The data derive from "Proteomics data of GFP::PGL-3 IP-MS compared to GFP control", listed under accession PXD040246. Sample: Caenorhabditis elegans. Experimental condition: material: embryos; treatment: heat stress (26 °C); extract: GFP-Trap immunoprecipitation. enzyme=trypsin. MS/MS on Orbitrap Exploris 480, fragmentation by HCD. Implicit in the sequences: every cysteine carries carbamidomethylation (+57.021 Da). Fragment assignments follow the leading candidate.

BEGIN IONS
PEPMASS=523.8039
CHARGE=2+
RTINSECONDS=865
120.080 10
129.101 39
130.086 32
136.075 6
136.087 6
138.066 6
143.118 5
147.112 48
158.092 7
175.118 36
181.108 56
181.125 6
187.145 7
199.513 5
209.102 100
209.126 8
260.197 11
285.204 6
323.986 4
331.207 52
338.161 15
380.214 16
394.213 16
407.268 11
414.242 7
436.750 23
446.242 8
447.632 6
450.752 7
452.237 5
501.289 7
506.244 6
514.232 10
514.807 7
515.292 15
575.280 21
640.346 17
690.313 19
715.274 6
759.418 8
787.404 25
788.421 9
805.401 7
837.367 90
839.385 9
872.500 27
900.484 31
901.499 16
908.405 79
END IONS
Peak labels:
| m/z | ion |
|---|---|
| 120.080 | immonium F |
| 129.101 | y1-H2O |
| 130.086 | y1-NH3 |
| 147.112 | y1 |
| 260.197 | y2 |
| 285.204 | b2 |
| 394.213 | b6++ |
| 407.268 | y3 |
| 414.242 | b3 |
| 450.752 | b7++ |
| 514.807 | precursor-H2O++ |
| 515.292 | precursor-NH3++ |
| 640.346 | b5 |
| 759.418 | a6 |
| 787.404 | b6 |
| 872.500 | a7 |
| 900.484 | b7 |
Best match: KREPEFLK
Conf.: 95%
Chemical formula: C48H79N13O13 | Calculated monoisotopic mass: 1045.5920 Da | Precursor mass error: +1.2 ppm | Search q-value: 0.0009 | Protein: SXP/RAL-2 family protein Ani s 5-like cation-binding domain-containing protein (srlf-7, Q18577) | Location: 40-47 | Order not shown by the fragments: K1-R2, P4-E5